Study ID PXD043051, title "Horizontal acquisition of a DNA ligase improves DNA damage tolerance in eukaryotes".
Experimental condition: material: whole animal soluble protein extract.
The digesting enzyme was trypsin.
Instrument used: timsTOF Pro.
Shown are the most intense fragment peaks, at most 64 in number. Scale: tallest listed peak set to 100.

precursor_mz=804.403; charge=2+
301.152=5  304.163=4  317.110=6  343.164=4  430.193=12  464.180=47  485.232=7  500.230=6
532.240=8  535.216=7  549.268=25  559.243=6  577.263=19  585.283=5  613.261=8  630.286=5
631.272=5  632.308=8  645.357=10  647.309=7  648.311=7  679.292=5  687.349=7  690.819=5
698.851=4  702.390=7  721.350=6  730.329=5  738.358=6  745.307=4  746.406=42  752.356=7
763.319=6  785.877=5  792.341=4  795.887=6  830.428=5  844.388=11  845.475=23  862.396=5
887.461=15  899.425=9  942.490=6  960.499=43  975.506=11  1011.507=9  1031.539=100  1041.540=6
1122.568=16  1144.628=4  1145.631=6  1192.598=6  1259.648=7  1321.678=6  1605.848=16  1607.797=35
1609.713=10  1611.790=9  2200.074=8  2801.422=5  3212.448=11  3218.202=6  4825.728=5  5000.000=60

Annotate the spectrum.
y9 1031.54 | b4 464.18 | y8 960.50 | y6 746.41 | prec 1607.80 | a5 549.27 | y7 845.48 | b5 577.26 | SNDI internal 430.19 | b8-H2O 844.39 | y5 645.36 | y12^2 687.35 | y11 1259.65 | SND internal 317.11 | b7 763.32 | y8-H2O 942.49 | prec-NH3^2 795.89 | y10 iso1 1145.63 | b6-H2O 630.29 | b6-NH3 631.27 | b8 862.40 | y2 304.16 | NDI internal 343.16 | y10 1144.63

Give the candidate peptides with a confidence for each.
FSNDIADVTVELER [firm, 99%]

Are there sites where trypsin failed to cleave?
Missed sites: 0.

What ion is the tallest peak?
m/z 1031.539 is y9: the last 9 residues (ADVTVELER), charge 1+.

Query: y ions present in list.
y2, y5, y6, y7, y8, y9, y10, y11 and y12.

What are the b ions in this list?
b4, b5, b7 and b8.